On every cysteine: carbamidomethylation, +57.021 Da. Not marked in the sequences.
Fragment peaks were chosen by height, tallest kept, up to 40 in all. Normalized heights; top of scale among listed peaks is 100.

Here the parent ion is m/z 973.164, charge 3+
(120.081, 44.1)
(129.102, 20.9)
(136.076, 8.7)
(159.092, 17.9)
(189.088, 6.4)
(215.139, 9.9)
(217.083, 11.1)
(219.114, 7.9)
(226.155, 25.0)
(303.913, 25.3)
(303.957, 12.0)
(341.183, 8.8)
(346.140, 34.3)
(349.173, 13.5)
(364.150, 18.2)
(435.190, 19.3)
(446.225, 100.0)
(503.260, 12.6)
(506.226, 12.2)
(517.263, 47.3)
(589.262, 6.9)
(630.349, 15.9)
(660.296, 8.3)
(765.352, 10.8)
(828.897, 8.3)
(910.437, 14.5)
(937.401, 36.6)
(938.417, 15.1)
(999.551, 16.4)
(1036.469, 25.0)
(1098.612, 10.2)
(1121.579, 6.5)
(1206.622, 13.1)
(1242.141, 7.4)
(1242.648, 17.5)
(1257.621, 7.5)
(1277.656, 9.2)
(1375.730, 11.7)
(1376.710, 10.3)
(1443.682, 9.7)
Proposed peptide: DTFAATASQLHSNVVNYVQQILAPKDS [99%]
Modified residues: none; Backbone bonds with an ion: 14 of 26; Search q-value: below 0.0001; Observed mass: 2916.470 Da; Residues the ladder does not order: D1-T2, T6-S8, Q9-V14, Q19-I21, K25-S27
Peak labels:
(120.081, 44.1) imm F
(129.102, 20.9) unassigned
(136.076, 8.7) imm Y
(159.092, 17.9) unassigned
(189.088, 6.4) a2
(215.139, 9.9) unassigned
(217.083, 11.1) b2
(219.114, 7.9) internal FA
(226.155, 25.0) internal PK
(303.913, 25.3) unassigned
(303.957, 12.0) unassigned
(341.183, 8.8) internal PKD
(346.140, 34.3) b3-H2O
(349.173, 13.5) y3
(364.150, 18.2) b3
(435.190, 19.3) b4
(446.225, 100.0) y4
(503.260, 12.6) unassigned
(506.226, 12.2) b5
(517.263, 47.3) y5
(589.262, 6.9) b6-H2O
(630.349, 15.9) y6
(660.296, 8.3) b7-H2O
(765.352, 10.8) b8
(828.897, 8.3) b16^2
(910.437, 14.5) b17^2
(937.401, 36.6) unassigned
(938.417, 15.1) unassigned
(999.551, 16.4) y9
(1036.469, 25.0) unassigned
(1098.612, 10.2) y10
(1121.579, 6.5) unassigned
(1206.622, 13.1) y22^2
(1242.141, 7.4) y23^2
(1242.648, 17.5) y23^2+i
(1257.621, 7.5) unassigned
(1277.656, 9.2) y24^2
(1375.730, 11.7) y12
(1376.710, 10.3) unassigned
(1443.682, 9.7) b14

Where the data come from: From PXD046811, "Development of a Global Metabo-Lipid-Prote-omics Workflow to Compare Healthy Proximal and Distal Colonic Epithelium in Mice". Biological source: Mus musculus. Experimental condition: genotype: wild type; health: healthy. Enzymatic digestion was performed using trypsin. Instrument and fragmentation method: Q Exactive HF-X, HCD.